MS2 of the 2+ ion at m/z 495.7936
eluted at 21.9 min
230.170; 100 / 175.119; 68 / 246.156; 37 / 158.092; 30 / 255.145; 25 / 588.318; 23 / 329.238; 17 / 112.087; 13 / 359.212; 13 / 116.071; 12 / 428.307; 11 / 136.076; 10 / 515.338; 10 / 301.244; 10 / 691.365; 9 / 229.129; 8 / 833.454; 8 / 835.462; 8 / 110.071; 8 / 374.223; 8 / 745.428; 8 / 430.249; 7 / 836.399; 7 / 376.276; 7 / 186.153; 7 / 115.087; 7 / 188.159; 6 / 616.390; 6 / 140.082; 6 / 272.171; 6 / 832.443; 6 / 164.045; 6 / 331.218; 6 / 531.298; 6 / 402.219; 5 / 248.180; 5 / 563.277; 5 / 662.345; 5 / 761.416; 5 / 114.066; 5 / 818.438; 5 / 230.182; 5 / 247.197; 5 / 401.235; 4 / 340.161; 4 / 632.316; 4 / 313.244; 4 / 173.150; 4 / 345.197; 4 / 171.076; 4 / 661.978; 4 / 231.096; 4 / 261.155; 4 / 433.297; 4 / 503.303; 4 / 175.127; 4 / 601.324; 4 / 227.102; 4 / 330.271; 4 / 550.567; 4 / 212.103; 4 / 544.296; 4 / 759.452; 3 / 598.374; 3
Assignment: [TMT6plex]-VVSTEAR (near certain)
Elemental formula: C39[13C]4H76N11[15N]O14
Calculated monoisotopic mass: 989.5708 Da
Mass error: +1.8 ppm
Intensity explained: 51%
Neutral mass: 989.573 Da
Assigned peaks: y1 175.119, y2 246.156, y5 563.277, y6 662.345, b1 329.238, b2 428.307, b3 515.338, b4 616.390, b5 745.428, y1-NH3 158.092, y2-NH3 229.129, b4-H2O 598.374, a1 301.244, immonium R-NH3 112.087, cleaved tag 230.170

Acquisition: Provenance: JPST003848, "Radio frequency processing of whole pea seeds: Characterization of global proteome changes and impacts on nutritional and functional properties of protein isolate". Species: Lathyrus oleraceus subsp. oleraceus. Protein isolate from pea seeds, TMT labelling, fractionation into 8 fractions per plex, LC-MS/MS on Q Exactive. Sample conditions: material: seed protein isolate. Cleaved with trypsin. Run on Q Exactive, fragmented with HCD.